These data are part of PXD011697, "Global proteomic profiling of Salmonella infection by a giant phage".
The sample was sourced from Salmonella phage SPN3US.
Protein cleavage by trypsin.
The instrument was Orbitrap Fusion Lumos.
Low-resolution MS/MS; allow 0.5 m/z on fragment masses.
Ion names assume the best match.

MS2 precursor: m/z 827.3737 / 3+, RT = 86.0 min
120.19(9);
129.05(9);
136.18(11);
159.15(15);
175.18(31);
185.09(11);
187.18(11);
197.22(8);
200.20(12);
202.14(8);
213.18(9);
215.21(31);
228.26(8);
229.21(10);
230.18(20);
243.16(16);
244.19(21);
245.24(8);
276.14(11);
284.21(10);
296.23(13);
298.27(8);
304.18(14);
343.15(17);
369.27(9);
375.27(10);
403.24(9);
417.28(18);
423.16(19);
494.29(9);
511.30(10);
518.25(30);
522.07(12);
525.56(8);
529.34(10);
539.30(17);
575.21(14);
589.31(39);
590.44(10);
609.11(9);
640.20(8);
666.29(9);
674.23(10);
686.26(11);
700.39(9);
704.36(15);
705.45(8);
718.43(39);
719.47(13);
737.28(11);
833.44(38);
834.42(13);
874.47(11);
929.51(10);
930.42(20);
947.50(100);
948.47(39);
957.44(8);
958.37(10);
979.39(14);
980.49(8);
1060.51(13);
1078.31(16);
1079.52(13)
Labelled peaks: y1 (175.18); y2 (304.18); y3 (417.28); y4 (518.25); y5 (589.31); y6 (718.43); y7 (833.44); y8 (947.50); y9 (1060.51); b2 (243.16); b6 (704.36); b8 (979.39); y6-18 (700.39); y8-18 (929.51); y8-17 (930.42); b3-18 (296.23); b5-18 (539.30); a2 (215.21); a5 (529.34); imm(W) (159.15); y5 iso1 (590.44); b6 iso1 (705.45); y6 iso1 (719.47); y7 iso1 (834.42); y8 iso1 (948.47); b8 iso1 (980.49)
Candidate sequences:
#1 ELAGWM(+15.99)C(+57.02)DVLDNINDEATIER	0.99
Precursor error: -0.1 ppm
Explained intensity: 58%
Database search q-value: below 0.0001
Precursor neutral mass: 2479.099 Da
Residues the ladder does not order: E1-L2, A3-M6, C7-D8, V9-N12